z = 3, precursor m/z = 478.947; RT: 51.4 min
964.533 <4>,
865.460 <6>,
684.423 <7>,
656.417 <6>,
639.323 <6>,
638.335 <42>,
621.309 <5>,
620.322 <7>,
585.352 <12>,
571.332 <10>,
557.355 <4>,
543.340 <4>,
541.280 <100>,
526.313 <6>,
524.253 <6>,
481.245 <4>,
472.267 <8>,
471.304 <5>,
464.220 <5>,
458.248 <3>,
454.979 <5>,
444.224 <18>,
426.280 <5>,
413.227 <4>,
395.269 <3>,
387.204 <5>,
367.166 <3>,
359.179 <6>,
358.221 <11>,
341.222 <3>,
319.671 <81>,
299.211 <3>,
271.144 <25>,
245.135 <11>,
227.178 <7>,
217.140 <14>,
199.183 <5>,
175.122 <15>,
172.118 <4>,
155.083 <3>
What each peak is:
* 175.122 = y1 +R
* 387.204 = y3 +PD
* 444.224 = y4 +G
* 541.280 = y5 +P
* 271.144 = y5^2
* 638.335 = y6 +P
* 319.671 = y6^2
* 865.460 = y9 +GGL
* 964.533 = y10 +V
* 245.135 = b2 +ML
* 358.221 = b3 +L
* 471.304 = b4 +L
* 684.423 = b7 +VGG
* 524.253 = y5-NH3
* 620.322 = y6-H2O
* 621.309 = y6-NH3
* 217.140 = a2
* 155.083 = internal PG
* 199.183 = internal LL-CO
* 227.178 = internal LL
* 367.166 = internal PGPD
* 464.220 = internal PPGPD
Interpretation: MLLLVGGLPPGPDR 99%
Chemical formula: C65H111N17O17S; Protein: Kelch-like protein 14 (KLHL14, Q9P2G3); Precursor neutral mass: 1433.819 Da

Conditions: The biological source of the sample is Homo sapiens. Proteolysis: trypsin. For these spectra the fragmentation method was HCD.